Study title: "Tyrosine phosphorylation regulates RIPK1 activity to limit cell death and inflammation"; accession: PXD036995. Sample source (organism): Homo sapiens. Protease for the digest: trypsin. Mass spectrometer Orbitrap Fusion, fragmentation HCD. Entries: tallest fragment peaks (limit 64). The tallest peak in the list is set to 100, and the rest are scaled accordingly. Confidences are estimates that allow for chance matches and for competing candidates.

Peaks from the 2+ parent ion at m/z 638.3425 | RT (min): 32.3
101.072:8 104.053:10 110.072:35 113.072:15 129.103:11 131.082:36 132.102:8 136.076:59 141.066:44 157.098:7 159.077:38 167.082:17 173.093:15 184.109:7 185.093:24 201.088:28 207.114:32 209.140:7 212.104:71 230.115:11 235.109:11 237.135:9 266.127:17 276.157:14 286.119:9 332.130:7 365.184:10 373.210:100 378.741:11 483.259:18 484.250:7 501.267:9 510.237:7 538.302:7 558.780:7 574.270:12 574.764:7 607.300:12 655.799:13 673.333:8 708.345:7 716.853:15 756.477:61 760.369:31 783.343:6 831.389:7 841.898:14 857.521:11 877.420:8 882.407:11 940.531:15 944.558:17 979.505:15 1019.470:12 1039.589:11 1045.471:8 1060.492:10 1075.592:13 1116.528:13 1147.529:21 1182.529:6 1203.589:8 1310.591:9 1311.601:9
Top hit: AEMSTPLSVKGR
Est. probability: 90%
Other contenders: none
Modified residues: none
Theoretical neutral mass: 1274.6653 Da
Cleavages seen: 4 of 11
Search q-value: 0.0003
Observed mass: 1274.670 Da
Residues the ladder does not order: A1-E2, P6-R12
Ion assignments: 756.477: y(7), 201.088: b(2), 944.558: y(9), 173.093: a(2), 1075.592: y(10), 857.521: y(8), 378.741: y(7)^2, 104.053: Imm-M, 538.302: y(10)^2, 332.130: b(3)